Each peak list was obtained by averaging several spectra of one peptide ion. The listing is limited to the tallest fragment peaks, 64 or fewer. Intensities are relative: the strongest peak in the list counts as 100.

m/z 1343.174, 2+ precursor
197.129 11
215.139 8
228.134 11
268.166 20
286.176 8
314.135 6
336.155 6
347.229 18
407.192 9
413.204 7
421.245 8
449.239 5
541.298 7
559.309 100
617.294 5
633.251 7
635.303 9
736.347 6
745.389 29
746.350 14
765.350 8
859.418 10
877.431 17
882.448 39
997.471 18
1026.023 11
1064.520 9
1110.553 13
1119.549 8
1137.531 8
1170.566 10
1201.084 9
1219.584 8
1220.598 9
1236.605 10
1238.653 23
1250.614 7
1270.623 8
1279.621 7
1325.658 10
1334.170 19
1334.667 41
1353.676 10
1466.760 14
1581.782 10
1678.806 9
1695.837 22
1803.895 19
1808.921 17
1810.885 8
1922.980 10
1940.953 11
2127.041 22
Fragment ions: 197.129: b2-18 | 215.139: b2 | 228.134: LN internal | 268.166: b3-18 | 286.176: b3 | 314.135: PDT internal | 336.155: TAY internal | 347.229: y3 | 407.192: TAYA internal | 413.204: PDTV internal | 421.245: a4 | 449.239: b4 | 541.298: y5-18 | 559.309: y5 | 617.294: b6-18 | 635.303: b6 | 745.389: y6 | 859.418: b8-18 | 877.431: b8 | 882.448: y7 | 997.471: y8 | 1026.023: y17^2 | 1110.553: y9 | 1219.584: b11 | 1220.598: b21^2 | 1238.653: y10 | 1334.170: precursor-18^2 | 1334.667: precursor-17^2 | 1353.676: y11 | 1466.760: y12 | 1581.782: y13 | 1678.806: y14-17 | 1695.837: y14 | 1803.895: b16 | 1808.921: y15 | 1940.953: b17 | 2127.041: b18
Assignment: ITAYADELLNDLDKLDHWPDTVK - 99%
PTMs: none
Theoretical neutral mass: 2684.3334 Da
Share of listed intensity explained: 82%
From protein: Leucine--tRNA ligase (leuS, P07813)
Protein positions: 195-217
Protein's organism: Escherichia coli

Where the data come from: The sample derives from Escherichia coli. Ions fragmented via HCD.